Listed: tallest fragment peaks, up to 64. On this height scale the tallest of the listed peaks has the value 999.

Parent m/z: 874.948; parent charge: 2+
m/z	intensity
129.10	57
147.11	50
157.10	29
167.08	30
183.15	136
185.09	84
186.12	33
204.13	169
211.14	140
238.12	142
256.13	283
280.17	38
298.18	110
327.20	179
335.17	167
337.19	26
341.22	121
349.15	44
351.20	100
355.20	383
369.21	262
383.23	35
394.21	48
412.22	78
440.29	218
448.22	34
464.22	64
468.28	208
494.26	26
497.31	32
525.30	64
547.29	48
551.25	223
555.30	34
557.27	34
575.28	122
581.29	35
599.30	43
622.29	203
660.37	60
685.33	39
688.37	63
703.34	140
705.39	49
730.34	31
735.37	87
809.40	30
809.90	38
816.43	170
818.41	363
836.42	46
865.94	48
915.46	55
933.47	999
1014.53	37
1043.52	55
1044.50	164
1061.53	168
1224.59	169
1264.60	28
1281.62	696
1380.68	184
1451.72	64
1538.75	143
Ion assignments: 129.10 y1-H2O; 147.11 y1; 157.10 internal VG; 167.08 internal PS-H2O; 183.15 a2; 185.09 internal PS; 186.12 y2-H2O; 204.13 y2; 211.14 b2; 238.12 internal PSA-H2O; 256.13 internal PSA; 280.17 b3-H2O; 298.18 b3; 335.17 y3; 341.22 a4; 349.15 internal GYQ; 351.20 b4-H2O; 355.20 internal PSAV; 369.21 b4; 383.23 internal PTLA; 412.22 internal PSAVG; 440.29 a5; 448.22 internal VGYQ; 464.22 y4; 468.28 b5; 497.31 a6; 525.30 b6; 551.25 y5; 575.28 internal PSAVGY; 599.30 internal PTLASE; 622.29 y6; 660.37 a7; 688.37 b7; 735.37 y7; 809.40 y16-H2O(2+); 809.90 y16-NH3(2+); 816.43 b8; 818.41 y16(2+); 836.42 y8; 865.94 parent-H2O(2+); 915.46 y9-H2O; 933.47 y9; 1014.53 b10; 1043.52 y10-H2O; 1044.50 y10-NH3; 1061.53 y10; 1224.59 y11; 1264.60 y12-NH3; 1281.62 y12; 1380.68 y13; 1451.72 y14; 1538.75 y15
Best match: IPSAVGYQPTLASEMGK [0.99]
Mods: none
Chemical formula: C77H125N19O25S
Share of listed intensity explained: 91%
Cleavages seen: 16 of 16
Taxon: Sulfurospirillum multivorans
Residues whose order the peaks leave open: none

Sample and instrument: The study covers Sulfurospirillum multivorans and Sulfurospirillum cavolei NBRC 109482. The digesting enzyme was trypsin. These are HCD spectra acquired on Orbitrap Fusion.